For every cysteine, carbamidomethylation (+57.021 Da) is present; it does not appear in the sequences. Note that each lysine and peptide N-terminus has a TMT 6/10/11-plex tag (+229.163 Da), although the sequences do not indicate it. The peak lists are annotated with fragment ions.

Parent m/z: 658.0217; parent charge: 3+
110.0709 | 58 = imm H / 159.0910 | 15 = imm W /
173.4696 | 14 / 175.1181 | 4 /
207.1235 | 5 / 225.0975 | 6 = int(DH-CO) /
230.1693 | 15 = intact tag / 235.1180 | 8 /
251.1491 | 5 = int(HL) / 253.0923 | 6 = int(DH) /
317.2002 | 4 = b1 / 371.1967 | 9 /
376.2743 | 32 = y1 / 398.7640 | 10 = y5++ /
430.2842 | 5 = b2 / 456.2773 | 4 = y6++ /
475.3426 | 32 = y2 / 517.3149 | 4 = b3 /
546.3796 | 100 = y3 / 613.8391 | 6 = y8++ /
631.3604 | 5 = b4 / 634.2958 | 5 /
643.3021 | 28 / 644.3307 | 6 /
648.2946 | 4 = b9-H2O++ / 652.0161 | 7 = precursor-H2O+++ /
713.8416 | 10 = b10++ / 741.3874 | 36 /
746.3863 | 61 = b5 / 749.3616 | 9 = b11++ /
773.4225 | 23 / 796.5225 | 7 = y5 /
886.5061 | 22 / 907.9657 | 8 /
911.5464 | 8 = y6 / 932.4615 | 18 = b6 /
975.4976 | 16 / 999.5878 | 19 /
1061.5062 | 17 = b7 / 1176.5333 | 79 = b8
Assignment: SLSNDWEDHLAVK, probability 99%
Modifications: only the fixed ones; Elemental formula: C82[13C]8H140N20[15N]2O27; Monoisotopic mass: 1971.0467 Da; Precursor error: -1.8 ppm; Explained intensity: 72%; Bond coverage: 11 of 12; Taxon: Chaetomium thermophilum
Likely co-fragmented peptide: ELATEILPHPPTGVDR (3+), giving y1 175.1181, y6 644.3307, y7 741.3874, b5 773.4225, b6 886.5061, y9 975.4976, b7 999.5878

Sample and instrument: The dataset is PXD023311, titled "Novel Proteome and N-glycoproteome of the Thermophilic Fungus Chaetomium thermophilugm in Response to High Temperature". The biological material was derived from Thermochaetoides thermophila. Conditions of this sample: strain: CGMCC 3.17990; material: mycelium; medium: CCM medium; time: 3 days growth; temperature: 30, 50 and 55 °C mixed in one TMT set; fraction: 14. Digestion protease: trypsin. Which instrument and fragmentation? Q Exactive Plus and HCD.